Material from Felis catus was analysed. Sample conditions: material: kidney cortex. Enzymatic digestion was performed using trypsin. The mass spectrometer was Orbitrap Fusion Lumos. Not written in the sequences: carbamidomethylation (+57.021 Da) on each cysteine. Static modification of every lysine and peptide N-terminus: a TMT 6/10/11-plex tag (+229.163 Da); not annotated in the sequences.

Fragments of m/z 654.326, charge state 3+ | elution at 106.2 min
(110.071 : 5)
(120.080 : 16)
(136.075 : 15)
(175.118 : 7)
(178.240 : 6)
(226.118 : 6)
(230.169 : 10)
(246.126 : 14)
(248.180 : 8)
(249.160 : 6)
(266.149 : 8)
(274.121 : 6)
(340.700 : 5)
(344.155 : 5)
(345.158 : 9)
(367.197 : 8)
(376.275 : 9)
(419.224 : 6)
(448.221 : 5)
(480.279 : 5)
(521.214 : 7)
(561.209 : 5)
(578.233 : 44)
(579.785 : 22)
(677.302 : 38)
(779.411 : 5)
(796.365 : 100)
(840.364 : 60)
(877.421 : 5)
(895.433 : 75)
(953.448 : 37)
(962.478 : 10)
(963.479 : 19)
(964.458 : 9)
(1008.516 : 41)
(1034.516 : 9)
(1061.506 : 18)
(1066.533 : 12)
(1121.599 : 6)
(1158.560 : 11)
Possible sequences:
1. YSNSDVIIYVGCGER (confidence 99%)
Mods: only the fixed ones; Calculated mass: 1959.9563 Da; Backbone bonds with an ion: 8 of 14; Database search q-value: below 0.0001; Residues the ladder does not order: Y1-D5, C12-E14
Fragment assignments:
796.37,b5
895.43,b6
840.36,y7
578.23,y5
1008.52,b7
677.30,y6
953.45,y8
136.08,immonium Y
1066.53,y9
230.17,tag ion
521.21,y4
175.12,y1
1121.60,b8
344.16,y3-NH3
877.42,b6-H2O
561.21,y5-NH3